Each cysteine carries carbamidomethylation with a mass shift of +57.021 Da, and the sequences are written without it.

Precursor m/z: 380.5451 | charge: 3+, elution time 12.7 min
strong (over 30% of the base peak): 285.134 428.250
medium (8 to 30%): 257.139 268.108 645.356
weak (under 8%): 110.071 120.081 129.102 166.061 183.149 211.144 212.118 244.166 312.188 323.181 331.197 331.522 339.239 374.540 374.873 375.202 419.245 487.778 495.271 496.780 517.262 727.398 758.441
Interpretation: FHPLKGESPK - 0.99
Modifications: none
Molecular formula: C53H82N14O14
Calculated monoisotopic mass: 1138.6135 Da
Precursor mass error: -0.0 ppm
Annotation: y_8++ (428.250), b_2 (285.134), y_6 (645.356), a_2 (257.139), y_9+++ (331.522), y_5 (517.262), y_9++ (496.780), y_1-H2O (129.102), int(PL-CO) (183.149), Imm-F (120.081), int(PL) (211.144), y_8-H2O++ (419.245), precursor-NH3+++ (374.873), y_7 (758.441), y_3 (331.197), Imm-H (110.071), y_2 (244.166), precursor-H2O+++ (374.540), b_4 (495.271), b_5++ (312.188), y_9-H2O++ (487.778), int(PLK) (339.239), y_6++ (323.181)

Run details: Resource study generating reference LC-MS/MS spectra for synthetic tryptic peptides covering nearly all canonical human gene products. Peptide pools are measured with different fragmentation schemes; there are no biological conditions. Conditions of this sample: run type: standard. For these spectra the fragmentation method was HCD. Source: synthetic peptides.